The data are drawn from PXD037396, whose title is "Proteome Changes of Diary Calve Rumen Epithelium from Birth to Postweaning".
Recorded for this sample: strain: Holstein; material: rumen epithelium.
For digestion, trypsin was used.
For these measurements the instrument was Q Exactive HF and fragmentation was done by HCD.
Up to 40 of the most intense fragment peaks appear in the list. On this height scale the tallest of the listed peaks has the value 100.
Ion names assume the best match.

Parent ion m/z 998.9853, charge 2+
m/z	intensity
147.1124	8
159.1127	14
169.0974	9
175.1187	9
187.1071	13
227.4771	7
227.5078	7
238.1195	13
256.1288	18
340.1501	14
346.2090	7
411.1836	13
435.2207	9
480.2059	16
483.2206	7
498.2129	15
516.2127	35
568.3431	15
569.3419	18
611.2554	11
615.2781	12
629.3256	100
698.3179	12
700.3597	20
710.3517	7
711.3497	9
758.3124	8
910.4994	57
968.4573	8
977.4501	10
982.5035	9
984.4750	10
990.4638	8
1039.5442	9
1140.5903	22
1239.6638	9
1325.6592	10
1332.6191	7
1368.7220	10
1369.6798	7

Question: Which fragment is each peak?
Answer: 147.1124 [y1], 169.0974 [PA internal], 238.1195 [PAS-H2O internal], 256.1288 [PAS internal], 340.1501 [b3], 346.2090 [y3], 411.1836 [b4], 480.2059 [b5-H2O], 483.2206 [PGEAQ internal], 498.2129 [b5], 516.2127 [PASME internal], 611.2554 [b6-H2O], 615.2781 [PASMEV internal], 629.3256 [y6], 700.3597 [y7], 758.3124 [b7], 910.4994 [y9], 990.4638 [parent-NH3++], 1039.5442 [y10], 1140.5903 [y11], 1239.6638 [y12], 1368.7220 [y13]

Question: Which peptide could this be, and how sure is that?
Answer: (+42.01)-AEPASMEVTEPLAPGEAQK, high

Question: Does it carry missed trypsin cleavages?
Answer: It has none.

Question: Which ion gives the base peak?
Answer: m/z 629.3256 = y6; the last 6 residues (PGEAQK), charge 1+.